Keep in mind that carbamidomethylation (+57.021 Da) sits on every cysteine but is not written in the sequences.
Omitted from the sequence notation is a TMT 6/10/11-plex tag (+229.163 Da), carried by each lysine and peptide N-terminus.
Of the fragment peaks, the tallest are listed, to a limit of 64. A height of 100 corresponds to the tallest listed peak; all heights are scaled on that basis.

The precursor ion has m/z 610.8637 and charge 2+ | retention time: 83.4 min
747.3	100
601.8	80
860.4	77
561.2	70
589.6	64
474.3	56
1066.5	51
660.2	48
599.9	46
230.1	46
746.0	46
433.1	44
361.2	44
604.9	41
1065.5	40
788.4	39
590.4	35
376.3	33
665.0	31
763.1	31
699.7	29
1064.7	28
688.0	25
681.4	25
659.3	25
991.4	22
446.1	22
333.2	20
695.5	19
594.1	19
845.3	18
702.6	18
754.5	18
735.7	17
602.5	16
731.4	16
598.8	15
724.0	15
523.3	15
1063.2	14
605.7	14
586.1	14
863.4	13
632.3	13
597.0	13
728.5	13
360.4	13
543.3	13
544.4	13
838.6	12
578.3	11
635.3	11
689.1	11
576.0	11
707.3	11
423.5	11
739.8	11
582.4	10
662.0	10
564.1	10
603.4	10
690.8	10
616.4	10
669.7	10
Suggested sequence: MP[+15.9949]SARGK (confidence 75%); or M[+15.9949]PSARGK (confidence 10%)
The peaks do not settle the modification site.
Measured neutral mass: 1219.713 Da
Labelled peaks (top candidate): 333.2 [a1], 361.2 [b1], 376.3 [y1], 433.1 [y2], 446.1 [a2], 474.3 [b2], 543.3 [b3-H2O], 561.2 [b3], 589.6 [y3], 601.8 [p-H2O++], 632.3 [b4], 660.2 [y4], 747.3 [y5], 788.4 [b5], 845.3 [b6], 860.4 [y6]

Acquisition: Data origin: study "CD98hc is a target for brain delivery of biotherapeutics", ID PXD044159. Taxonomy: Homo sapiens. Cleavage enzyme: trypsin. Precursors were fragmented using CID; instrument: Orbitrap Fusion. Fragment tolerance: 0.5 m/z.